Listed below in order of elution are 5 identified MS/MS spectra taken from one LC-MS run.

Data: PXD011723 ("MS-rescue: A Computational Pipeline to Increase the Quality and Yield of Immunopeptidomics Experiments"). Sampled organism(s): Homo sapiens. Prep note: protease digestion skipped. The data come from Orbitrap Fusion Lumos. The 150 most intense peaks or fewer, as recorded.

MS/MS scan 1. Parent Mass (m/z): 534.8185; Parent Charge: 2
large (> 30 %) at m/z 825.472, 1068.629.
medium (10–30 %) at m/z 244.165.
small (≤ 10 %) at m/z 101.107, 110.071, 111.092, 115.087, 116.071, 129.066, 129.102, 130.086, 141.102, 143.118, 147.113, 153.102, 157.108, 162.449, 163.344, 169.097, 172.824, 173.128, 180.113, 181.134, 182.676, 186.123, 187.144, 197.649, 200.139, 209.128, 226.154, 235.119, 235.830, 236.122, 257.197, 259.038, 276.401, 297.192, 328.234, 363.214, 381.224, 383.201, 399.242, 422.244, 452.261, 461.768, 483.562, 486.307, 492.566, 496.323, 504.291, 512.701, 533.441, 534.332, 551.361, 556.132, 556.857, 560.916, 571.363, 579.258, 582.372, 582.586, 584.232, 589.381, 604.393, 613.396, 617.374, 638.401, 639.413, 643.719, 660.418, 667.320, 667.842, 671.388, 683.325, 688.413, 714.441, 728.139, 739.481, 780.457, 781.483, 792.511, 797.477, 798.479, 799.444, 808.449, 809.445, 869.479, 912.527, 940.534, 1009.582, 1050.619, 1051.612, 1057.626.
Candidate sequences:
1. RLAYIAHPK (0.90)
Annotation: y1 at 147.11; y2 at 244.17; y3 at 381.22; y4 at 452.26; y7 at 799.44; y8 at 912.53; b4 at 504.29; b5 at 617.37; b6 at 688.41; b7 at 825.47; b8^2 at 461.77; y1-H2O at 129.10; y1-NH3 at 130.09; y2-H2O at 226.15; y3-H2O at 363.21; b6-NH3 at 671.39; b7-NH3 at 808.45; a5 at 589.38; a6 at 660.42; a7 at 797.48; p at 1068.63; Imm-K at 101.11; Imm-H at 110.07; a7 iso1 at 798.48

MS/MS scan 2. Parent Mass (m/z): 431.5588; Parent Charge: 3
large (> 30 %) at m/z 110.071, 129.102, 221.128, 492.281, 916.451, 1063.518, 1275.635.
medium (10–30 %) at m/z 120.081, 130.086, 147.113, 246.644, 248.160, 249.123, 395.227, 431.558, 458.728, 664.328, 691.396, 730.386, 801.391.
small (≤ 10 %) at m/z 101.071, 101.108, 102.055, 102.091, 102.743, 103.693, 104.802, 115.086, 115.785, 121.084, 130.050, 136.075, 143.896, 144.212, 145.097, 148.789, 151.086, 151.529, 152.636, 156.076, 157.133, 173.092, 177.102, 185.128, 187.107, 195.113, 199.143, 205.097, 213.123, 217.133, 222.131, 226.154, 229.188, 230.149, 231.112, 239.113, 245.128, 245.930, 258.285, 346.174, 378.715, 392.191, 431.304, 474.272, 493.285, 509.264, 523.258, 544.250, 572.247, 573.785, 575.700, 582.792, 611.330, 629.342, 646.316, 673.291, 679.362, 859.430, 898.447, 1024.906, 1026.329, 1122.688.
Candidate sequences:
1. KTFGETHPFTK (0.99)
Annotation: y1 at 147.11; y2 at 248.16; y3 at 395.23; y4 at 492.28; y4^2 at 246.64; y5 at 629.34; y6 at 730.39; y7 at 859.43; y8 at 916.45; y8^2 at 458.73; y9 at 1063.52; y10^2 at 582.79; b2 at 230.15; b6 at 664.33; b7 at 801.39; b8 at 898.45; b9^2 at 523.26; b10^2 at 573.79; y1-H2O at 129.10; y1-NH3 at 130.09; y4-H2O at 474.27; y5-H2O at 611.33; b2-NH3 at 213.12; b6-H2O at 646.32; b7-H2O^2 at 392.19; a1 at 101.11; p^3 at 431.56; internal FG-CO at 177.10; internal FG at 205.10; internal PF-CO at 217.13; internal TF-CO at 221.13; internal TF-H2O at 231.11; internal TH at 239.11; internal PF at 245.13; internal TF at 249.12; internal PFT at 346.17; Imm-E at 102.06; Imm-H at 110.07; Imm-F at 120.08; Imm-F iso1 at 121.08; internal TF-CO iso1 at 222.13; y4 iso1 at 493.29

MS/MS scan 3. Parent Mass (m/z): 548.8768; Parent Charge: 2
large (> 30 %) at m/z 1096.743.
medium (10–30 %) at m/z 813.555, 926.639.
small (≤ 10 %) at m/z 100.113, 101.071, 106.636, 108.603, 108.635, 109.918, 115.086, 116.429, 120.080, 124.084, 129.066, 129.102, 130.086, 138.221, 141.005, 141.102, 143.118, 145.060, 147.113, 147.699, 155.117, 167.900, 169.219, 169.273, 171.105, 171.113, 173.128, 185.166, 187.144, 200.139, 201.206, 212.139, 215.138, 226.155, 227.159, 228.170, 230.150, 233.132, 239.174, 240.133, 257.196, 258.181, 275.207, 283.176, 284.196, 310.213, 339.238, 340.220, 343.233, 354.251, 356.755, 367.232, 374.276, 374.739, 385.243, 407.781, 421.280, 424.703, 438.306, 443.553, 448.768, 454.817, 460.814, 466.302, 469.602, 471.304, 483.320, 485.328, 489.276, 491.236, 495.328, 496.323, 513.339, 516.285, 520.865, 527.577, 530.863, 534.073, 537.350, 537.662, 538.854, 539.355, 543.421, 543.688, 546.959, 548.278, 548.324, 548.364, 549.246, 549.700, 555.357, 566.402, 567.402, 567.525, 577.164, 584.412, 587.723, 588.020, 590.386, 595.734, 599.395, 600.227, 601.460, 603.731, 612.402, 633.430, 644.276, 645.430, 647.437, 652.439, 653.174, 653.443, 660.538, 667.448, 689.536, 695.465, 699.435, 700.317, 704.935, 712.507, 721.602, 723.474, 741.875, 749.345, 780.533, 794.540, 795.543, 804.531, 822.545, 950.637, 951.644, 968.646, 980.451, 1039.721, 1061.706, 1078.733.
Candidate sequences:
1. GLLTKPIVKK (0.99)
Annotation: y1 at 147.11; y2 at 275.21; y3 at 374.28; y5 at 584.41; y6 at 712.51; y6^2 at 356.76; y7 at 813.56; y8 at 926.64; y9 at 1039.72; b2 at 171.11; b3 at 284.20; b4 at 385.24; b5 at 513.34; b7 at 723.47; b8 at 822.55; b9 at 950.64; y1-H2O at 129.10; y1-NH3 at 130.09; y2-H2O at 257.20; y2-NH3 at 258.18; y8-H2O^2 at 454.82; b4-H2O at 367.23; b5-H2O at 495.33; b8-H2O at 804.53; a2 at 143.12; p at 1096.74; internal PIV at 310.21; internal KPI at 339.24; internal LTK at 343.23; internal KPIV at 438.31; b9 iso1 at 951.64

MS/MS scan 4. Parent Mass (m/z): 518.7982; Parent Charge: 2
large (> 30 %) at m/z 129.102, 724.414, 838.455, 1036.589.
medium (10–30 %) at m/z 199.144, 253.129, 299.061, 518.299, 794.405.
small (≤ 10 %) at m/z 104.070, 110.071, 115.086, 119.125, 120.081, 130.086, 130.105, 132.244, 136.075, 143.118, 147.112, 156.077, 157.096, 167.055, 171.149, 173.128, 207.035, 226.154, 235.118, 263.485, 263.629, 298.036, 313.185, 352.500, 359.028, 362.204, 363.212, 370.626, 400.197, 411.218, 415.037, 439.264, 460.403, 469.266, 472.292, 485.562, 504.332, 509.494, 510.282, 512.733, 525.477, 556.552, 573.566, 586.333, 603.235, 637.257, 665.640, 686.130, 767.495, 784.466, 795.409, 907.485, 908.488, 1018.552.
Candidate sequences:
1. VVNPKVFPH (0.98)
Annotation: y1 at 156.08; y2 at 253.13; y3 at 400.20; y6 at 724.41; y7 at 838.46; y8^2 at 469.27; b2 at 199.14; b3 at 313.19; b7 at 784.47; y2-H2O at 235.12; y7-NH3^2 at 411.22; a2 at 171.15; p-NH3^2 at 510.28; p at 1036.59; internal VNPK at 439.26; internal PKVF at 472.29; Imm-H at 110.07; Imm-F at 120.08

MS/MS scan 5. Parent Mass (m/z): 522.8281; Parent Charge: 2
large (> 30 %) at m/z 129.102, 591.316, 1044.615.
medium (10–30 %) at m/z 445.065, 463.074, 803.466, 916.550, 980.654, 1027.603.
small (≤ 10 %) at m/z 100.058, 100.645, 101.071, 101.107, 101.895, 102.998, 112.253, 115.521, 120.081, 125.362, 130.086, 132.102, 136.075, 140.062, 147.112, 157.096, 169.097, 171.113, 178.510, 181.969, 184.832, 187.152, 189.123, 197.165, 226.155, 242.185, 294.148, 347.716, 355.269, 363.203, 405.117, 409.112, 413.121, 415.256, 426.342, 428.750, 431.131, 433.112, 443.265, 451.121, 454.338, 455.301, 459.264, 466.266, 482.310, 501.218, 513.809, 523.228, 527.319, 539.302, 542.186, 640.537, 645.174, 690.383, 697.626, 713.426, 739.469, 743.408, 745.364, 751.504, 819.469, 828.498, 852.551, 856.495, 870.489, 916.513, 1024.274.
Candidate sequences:
1. KLLVPSLM(ox)K (0.99)
Annotation: y1 at 147.11; y2 at 294.15; y5 at 591.32; y6 at 690.38; y7 at 803.47; y8 at 916.55; b2 at 242.19; b3 at 355.27; b4 at 454.34; b7 at 751.50; y1-H2O at 129.10; y1-NH3 at 130.09; y5-CH4SO at 527.32; y7-CH4SO at 739.47; y8-CH4SO at 852.55; a1 at 101.11; a4 at 426.34